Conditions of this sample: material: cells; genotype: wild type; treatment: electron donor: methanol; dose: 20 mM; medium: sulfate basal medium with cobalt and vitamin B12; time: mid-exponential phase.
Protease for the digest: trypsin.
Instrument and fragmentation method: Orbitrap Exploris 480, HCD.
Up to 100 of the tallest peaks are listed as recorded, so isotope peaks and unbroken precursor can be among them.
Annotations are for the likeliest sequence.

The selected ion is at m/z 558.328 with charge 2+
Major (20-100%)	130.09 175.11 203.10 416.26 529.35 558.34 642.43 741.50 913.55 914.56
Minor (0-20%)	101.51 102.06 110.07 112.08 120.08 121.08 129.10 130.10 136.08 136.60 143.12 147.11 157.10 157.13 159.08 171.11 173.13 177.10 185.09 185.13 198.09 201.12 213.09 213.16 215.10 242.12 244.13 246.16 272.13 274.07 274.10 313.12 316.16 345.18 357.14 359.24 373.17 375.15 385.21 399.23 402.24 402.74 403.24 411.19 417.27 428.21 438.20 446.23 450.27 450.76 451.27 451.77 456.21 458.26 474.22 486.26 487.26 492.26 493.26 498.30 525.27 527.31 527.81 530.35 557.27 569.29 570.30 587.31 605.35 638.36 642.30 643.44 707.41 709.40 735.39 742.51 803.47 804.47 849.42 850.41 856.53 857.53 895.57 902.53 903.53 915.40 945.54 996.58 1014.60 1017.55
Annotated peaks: 246.16 [y2], 359.24 [y3], 416.26 [y4], 529.35 [y5], 642.43 [y6], 741.50 [y7], 856.53 [y8], 913.55 [y9], 1014.60 [y10], 203.10 [b2], 375.15 [b4], 474.22 [b5], 587.31 [b6], 399.23 [y4-NH3], 996.58 [y10-H2O], 185.09 [b2-H2O], 242.12 [b3-H2O], 357.14 [b4-H2O], 456.21 [b5-H2O], 569.29 [b6-H2O], 175.11 [a2], 446.23 [a5], 143.12 [int LG-CO], 157.13 [int LA-CO], 159.08 [int TG], 171.11 [int LG], 185.13 [int LA], 213.16 [int VL], 215.10 [int DV], 272.13 [int GDV], 274.10 [int TGD], 373.17 [int TGDV], 385.21 [int GDVL], 417.27 [y4 iso1], 530.35 [y5 iso1], 643.44 [y6 iso1], 742.51 [y7 iso1], 857.53 [y8 iso1], 914.56 [y9 iso1]
Rank 1: TTGDVLLGLAR
Chance of being right: 99%
Close rivals: none
Modified residues: none
Source protein: Molybdopterin oxidoreductase (C3Y92_08225, A0A4P6HJE4)
Position in protein: 486-496
Order not fixed by the main ion series: A10-R11